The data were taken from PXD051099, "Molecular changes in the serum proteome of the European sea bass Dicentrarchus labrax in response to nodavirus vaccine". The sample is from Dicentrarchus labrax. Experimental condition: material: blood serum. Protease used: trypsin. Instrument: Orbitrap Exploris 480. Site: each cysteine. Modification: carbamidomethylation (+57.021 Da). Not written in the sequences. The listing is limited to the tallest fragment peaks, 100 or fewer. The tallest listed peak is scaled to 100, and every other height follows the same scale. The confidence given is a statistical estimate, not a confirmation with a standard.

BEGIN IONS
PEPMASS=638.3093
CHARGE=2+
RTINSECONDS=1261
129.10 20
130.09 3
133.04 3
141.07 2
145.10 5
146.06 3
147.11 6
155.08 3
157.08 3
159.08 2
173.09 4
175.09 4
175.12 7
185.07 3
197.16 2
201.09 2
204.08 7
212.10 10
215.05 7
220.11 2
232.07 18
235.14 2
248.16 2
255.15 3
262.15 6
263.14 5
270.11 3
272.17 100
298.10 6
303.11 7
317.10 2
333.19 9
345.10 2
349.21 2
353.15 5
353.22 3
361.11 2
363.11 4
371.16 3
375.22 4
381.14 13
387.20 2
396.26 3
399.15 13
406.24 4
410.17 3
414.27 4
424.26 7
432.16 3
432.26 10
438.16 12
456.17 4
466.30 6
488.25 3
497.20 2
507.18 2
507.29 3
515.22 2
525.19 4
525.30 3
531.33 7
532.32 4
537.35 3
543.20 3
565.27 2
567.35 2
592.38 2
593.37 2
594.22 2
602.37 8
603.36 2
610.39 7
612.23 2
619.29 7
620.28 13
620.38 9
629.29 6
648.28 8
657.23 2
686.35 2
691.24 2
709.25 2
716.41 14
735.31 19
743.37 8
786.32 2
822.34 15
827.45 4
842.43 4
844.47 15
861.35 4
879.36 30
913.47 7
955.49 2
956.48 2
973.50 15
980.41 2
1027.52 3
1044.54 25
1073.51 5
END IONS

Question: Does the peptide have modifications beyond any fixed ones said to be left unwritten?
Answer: Negative.

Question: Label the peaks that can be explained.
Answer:
175.12 → y1 +R
333.19 → y3 +AS
432.26 → y4 +V
531.33 → y5 +V
602.37 → y6 +A
716.41 → y7 +N
844.47 → y8 +Q
973.50 → y9 +E
1044.54 → y10 +A
232.07 → b2 +AC
303.11 → b3 +A
432.16 → b4 +E
955.49 → y9-H2O
956.48 → y9-NH3
1027.52 → y10-NH3
657.23 → b6-NH3
204.08 → a2
133.04 → imm C(cam)

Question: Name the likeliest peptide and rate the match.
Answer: ACAEQNAVVASR
Confidence: near certain

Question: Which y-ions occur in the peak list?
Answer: y1, y3, y4, y5, y6, y7, y8, y9 and y10.

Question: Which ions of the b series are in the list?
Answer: b2, b3 and b4.

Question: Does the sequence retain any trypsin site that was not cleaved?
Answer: Zero.

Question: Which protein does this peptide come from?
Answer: Hyaluronan and proteoglycan link protein 1 (hapln1a, A0A8C4IX38), residues 169 to 180.